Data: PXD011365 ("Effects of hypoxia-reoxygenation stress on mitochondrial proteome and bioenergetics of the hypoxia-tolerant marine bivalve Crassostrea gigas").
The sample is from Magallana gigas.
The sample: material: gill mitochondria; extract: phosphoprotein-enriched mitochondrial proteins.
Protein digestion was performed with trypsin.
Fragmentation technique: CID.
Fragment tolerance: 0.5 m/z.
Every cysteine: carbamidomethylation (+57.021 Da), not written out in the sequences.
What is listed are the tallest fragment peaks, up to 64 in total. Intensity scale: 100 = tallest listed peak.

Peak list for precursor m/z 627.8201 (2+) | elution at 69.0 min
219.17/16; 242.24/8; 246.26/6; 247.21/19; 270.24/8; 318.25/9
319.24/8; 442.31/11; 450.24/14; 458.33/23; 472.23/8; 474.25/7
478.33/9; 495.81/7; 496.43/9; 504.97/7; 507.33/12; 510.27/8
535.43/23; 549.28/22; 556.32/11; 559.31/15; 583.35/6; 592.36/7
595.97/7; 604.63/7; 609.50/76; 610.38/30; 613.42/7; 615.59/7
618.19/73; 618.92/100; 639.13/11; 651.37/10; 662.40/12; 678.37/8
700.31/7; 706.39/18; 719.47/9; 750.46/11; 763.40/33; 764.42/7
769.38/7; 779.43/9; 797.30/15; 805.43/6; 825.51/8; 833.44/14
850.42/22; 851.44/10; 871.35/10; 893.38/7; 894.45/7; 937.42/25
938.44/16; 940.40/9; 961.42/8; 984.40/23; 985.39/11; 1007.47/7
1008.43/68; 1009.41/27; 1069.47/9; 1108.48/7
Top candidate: FVASSGFTPDVK
Reliability: very strong, 99%
Competing matches: none
Chemical formula: C58H87N13O18
Precursor error: -2.8 ppm
Matched intensity: 48%
Bond coverage: 10 of 11
Neutral mass: 1253.626 Da
Order not shown by the fragments: F1-V2
Ions assigned:
219.17/16 "a2"; 242.24/8 "unassigned"; 246.26/6 "y2"; 247.21/19 "b2"; 270.24/8 "unassigned"; 318.25/9 "b3"
319.24/8 "unassigned"; 442.31/11 "unassigned"; 450.24/14 "unassigned"; 458.33/23 "y4"; 472.23/8 "unassigned"; 474.25/7 "b5-H2O"
478.33/9 "unassigned"; 495.81/7 "y10-H2O++"; 496.43/9 "unassigned"; 504.97/7 "y10++"; 507.33/12 "unassigned"; 510.27/8 "unassigned"
535.43/23 "unassigned"; 549.28/22 "b6"; 556.32/11 "unassigned"; 559.31/15 "y5"; 583.35/6 "unassigned"; 592.36/7 "unassigned"
595.97/7 "unassigned"; 604.63/7 "unassigned"; 609.50/76 "unassigned"; 610.38/30 "unassigned"; 613.42/7 "unassigned"; 615.59/7 "unassigned"
618.19/73 "unassigned"; 618.92/100 "precursor-H2O++"; 639.13/11 "unassigned"; 651.37/10 "unassigned"; 662.40/12 "unassigned"; 678.37/8 "b7-H2O"
700.31/7 "unassigned"; 706.39/18 "y6"; 719.47/9 "unassigned"; 750.46/11 "unassigned"; 763.40/33 "y7"; 764.42/7 "y7 M+1"
769.38/7 "a8"; 779.43/9 "b8-H2O"; 797.30/15 "b8"; 805.43/6 "unassigned"; 825.51/8 "unassigned"; 833.44/14 "y8-NH3"
850.42/22 "y8"; 851.44/10 "y8 M+1"; 871.35/10 "unassigned"; 893.38/7 "unassigned"; 894.45/7 "b9"; 937.42/25 "y9"
938.44/16 "y9 M+1"; 940.40/9 "unassigned"; 961.42/8 "unassigned"; 984.40/23 "unassigned"; 985.39/11 "unassigned"; 1007.47/7 "unassigned"
1008.43/68 "y10"; 1009.41/27 "unassigned"; 1069.47/9 "unassigned"; 1108.48/7 "b11"